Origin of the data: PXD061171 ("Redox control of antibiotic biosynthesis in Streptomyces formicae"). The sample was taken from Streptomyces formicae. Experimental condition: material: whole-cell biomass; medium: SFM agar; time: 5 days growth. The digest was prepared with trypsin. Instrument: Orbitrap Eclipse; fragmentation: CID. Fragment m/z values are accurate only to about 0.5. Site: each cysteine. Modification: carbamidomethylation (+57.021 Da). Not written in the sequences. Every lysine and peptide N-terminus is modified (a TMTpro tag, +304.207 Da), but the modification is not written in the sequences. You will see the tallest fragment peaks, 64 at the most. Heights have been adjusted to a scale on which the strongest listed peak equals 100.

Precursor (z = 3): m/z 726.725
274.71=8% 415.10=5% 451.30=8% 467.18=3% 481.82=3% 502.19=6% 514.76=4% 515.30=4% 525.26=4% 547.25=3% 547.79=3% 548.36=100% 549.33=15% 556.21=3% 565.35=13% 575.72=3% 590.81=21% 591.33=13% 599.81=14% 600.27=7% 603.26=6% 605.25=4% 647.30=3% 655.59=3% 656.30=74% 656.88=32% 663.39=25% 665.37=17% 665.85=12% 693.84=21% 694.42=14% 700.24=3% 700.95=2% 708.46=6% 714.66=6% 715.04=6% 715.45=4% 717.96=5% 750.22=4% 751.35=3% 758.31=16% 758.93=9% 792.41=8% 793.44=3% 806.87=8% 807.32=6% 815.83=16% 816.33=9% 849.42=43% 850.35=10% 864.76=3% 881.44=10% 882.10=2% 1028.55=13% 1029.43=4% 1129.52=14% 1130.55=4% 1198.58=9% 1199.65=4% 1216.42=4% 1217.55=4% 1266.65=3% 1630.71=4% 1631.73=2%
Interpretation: ALDNYFTSLGEDPK
Match confidence: 0.99
Modified residues: only the fixed ones; Monoisotopic mass: 2177.1501 Da; Share of listed intensity explained: 68%; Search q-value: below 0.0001; Protein: Peptidase S33 tripeptidyl aminopeptidase-like C-terminal domain-containing protein (KY5_5291c, A0A291QF19); Residues: 291-304; Precursor neutral mass: 2177.153 Da; Order taken from the database: A1-Y5
Fragment annotation:
- y2(2+), 274.71
- y1, 451.30
- y6(2+), 481.82
- y7(2+), 525.26
- y2, 548.36
- y2 13C, 549.33
- b7(2+), 565.35
- y8(2+), 575.72
- b8-18(2+), 599.81
- b9-18(2+), 656.30
- y3, 663.39
- b9(2+), 665.37
- b10(2+), 693.84
- b11(2+), 758.31
- y4, 792.41
- y4 13C, 793.44
- b12-18(2+), 806.87
- b12(2+), 815.83
- y5, 849.42
- y5 13C, 850.35
- b5, 881.44
- b6, 1028.55
- b6 13C, 1029.43
- b7, 1129.52
- b7 13C, 1130.55
- b8-18, 1198.58
- b8-18 13C, 1199.65
- b12, 1630.71
- b12 13C, 1631.73